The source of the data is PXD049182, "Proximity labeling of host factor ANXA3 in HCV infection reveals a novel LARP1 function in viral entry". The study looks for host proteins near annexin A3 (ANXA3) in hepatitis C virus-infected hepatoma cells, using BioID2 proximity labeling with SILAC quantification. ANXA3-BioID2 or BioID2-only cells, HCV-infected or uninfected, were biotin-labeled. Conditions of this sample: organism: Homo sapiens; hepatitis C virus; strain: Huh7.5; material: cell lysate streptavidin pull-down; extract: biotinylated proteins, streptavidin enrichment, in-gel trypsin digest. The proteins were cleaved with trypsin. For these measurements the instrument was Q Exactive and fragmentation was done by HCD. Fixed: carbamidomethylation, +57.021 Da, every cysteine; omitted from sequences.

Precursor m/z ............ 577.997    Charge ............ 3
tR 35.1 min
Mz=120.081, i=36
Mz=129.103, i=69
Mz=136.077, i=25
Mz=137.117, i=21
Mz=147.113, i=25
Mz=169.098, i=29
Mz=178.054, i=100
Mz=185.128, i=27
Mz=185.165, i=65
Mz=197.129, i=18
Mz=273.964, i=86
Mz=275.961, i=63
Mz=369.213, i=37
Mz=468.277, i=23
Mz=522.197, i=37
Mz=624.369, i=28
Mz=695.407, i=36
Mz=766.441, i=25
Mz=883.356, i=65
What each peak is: 185.128 (y1), 369.213 (y3), 468.277 (y4), 624.369 (y6), 695.407 (y7), 766.441 (y8)
Plausible peptides: {"K[+8.0142]TTTLSGTAPAAGVVPSR[+10.0083]": 0.90}
Formula: C61[13C]12H128N16[15N]6O25 | Intensity explained: 22% | Bond coverage: 6 of 17 | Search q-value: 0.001 | Order not shown by the fragments: K1-P10, G13-V14, P16-S17